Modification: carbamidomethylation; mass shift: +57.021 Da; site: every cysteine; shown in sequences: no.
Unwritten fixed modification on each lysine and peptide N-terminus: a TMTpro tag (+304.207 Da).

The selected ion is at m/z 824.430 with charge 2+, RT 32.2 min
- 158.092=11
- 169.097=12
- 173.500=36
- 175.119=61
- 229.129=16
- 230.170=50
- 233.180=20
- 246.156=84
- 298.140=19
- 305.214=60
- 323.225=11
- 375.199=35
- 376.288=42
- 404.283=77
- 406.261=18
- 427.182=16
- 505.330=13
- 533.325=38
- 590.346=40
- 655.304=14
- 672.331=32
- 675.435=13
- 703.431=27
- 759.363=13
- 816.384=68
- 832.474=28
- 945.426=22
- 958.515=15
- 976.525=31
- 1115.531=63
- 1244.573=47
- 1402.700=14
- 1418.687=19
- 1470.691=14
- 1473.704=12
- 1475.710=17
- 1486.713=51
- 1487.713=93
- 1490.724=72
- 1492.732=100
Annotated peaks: 158.092 [y1-NH3]; 169.097 [internal PA]; 175.119 [y1]; 229.129 [y2-NH3]; 246.156 [y2]; 298.140 [internal PAE]; 305.214 [tag ion]; 375.199 [y3]; 376.288 [a1]; 404.283 [b1]; 427.182 [internal PAEE]; 505.330 [a2]; 533.325 [b2]; 590.346 [b3]; 655.304 [y6-NH3]; 672.331 [y6]; 675.435 [a4]; 703.431 [b4]; 759.363 [y7]; 816.384 [y8]; 832.474 [b5]; 945.426 [y9]; 958.515 [b7-H2O]; 976.525 [b7]; 1115.531 [y11]; 1244.573 [y12]; 1402.700 [b11]
Candidate: VEGIEGSPAEEAR
Reliability: very high
Modifications: only the fixed ones
Theoretical neutral mass: 1646.8436 Da
Explained intensity: 64%
Cleavages seen: 10 of 12
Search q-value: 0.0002
Protein match: Lipopolysaccharide-responsive and beige-like anchor protein (Lrba, A0A0G2JYR4)
Organism: Rattus norvegicus
Residues the ladder does not order: P8-E10

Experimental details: Taxon: Rattus norvegicus. Experimental condition: material: whole brain. Proteolysis: trypsin. Fragmentation was carried out by HCD, with Orbitrap Fusion as the instrument.